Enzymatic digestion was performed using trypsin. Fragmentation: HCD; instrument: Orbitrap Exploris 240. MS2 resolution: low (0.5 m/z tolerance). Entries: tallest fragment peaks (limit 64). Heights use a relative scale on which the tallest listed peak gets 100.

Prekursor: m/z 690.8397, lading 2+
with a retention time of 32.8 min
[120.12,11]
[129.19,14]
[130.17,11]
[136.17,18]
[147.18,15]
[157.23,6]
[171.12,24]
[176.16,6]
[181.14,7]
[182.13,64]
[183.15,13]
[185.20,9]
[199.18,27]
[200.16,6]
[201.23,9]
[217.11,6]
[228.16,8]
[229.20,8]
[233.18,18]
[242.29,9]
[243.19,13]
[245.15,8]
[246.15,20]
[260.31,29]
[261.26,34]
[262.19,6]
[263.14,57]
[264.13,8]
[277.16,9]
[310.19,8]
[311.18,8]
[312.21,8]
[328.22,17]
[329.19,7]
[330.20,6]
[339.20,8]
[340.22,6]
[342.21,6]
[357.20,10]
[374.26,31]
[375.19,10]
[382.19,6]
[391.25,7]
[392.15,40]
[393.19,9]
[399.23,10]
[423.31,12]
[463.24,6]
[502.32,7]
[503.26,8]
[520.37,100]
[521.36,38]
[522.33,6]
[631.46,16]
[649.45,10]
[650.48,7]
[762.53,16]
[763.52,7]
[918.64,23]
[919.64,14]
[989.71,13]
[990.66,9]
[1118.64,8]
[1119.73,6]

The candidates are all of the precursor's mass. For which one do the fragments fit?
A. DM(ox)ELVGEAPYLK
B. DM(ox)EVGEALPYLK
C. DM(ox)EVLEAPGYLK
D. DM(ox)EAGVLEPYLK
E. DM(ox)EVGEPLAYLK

The peptide is DM(ox)EAGVLEPYLK (D). Matched b and y ion counts: 8 for A, 8 for B, 7 for C, 13 for D and 7 for E.

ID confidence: 0.99
Peak assignments:
mz,ion
520.37,y_4
263.14,b_2
392.15,b_3
521.36,y_4 iso1
374.26,b_3-H2O
260.31,y_2
918.64,y_8
246.15,b_2-NH3
136.17,immonium Y
762.53,y_6
631.46,y_5-H2O
147.18,y_1
919.64,y_8 iso1
129.19,y_1-H2O
243.19,y_2-NH3
989.71,y_9
423.31,y_3
649.45,y_5
375.19,b_3-H2O iso1
990.66,y_9 iso1
242.29,y_2-H2O
393.19,b_3 iso1
1118.64,y_10
245.15,b_2-H2O
763.52,y_6 iso1
1119.73,y_10 iso1
463.24,b_4